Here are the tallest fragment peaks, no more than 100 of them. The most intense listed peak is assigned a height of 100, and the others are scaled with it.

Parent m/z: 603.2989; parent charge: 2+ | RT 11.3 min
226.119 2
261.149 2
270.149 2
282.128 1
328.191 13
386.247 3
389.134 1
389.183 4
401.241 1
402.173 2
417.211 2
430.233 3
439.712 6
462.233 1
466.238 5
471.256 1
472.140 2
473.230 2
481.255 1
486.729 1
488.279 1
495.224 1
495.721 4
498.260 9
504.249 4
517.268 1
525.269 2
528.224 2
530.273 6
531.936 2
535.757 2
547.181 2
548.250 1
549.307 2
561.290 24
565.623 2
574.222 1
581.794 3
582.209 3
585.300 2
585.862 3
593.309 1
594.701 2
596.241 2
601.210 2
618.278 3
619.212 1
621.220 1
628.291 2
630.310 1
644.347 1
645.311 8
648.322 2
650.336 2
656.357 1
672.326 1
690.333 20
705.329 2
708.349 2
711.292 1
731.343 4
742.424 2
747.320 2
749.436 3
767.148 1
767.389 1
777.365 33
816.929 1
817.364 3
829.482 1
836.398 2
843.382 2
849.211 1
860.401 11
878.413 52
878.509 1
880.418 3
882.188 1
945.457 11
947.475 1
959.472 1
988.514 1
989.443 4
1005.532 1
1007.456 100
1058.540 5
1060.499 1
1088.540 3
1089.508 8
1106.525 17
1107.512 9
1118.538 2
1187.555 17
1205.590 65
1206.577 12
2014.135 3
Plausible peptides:
1. VVETSEGDKLE, very high, 99%
Modified residues: none; Elemental formula: C50H84N12O22; Precursor error: +0.8 ppm; Cleavages seen: 9 of 10; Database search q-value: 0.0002; Observed mass: 1204.583 Da; Residues the ladder does not order: G7-D8
Ions assigned: 261.15 -> y2; 328.19 -> b3; 389.13 -> internal-SEGD; 389.18 -> y7++; 439.71 -> y8++; 473.23 -> b9++; 495.22 -> y9-H2O++; 495.72 -> y9-NH3++; 498.26 -> b5-H2O; 561.29 -> y5; 645.31 -> b6; 672.33 -> y6-H2O; 690.33 -> y6; 777.37 -> y7; 817.36 -> b8; 860.40 -> y8-H2O; 878.41 -> y8; 945.46 -> b9; 989.44 -> y9-H2O; 1007.46 -> y9; 1058.54 -> b10; 1089.51 -> y10-NH3; 1106.53 -> y10; 1205.59 -> parent

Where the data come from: The sample originates from Phytophthora nicotianae. Conditions of this sample: material: zoospore cell body membrane fraction; time: zoospore stage; medium: V8 liquid medium, then 2% water agar for 7 days, zoospores released in water; extract: membrane-enriched (Mem-PER), SDS-PAGE gel band in-gel tryptic digest. Cleaved with trypsin. Spectra from timsTOF Pro.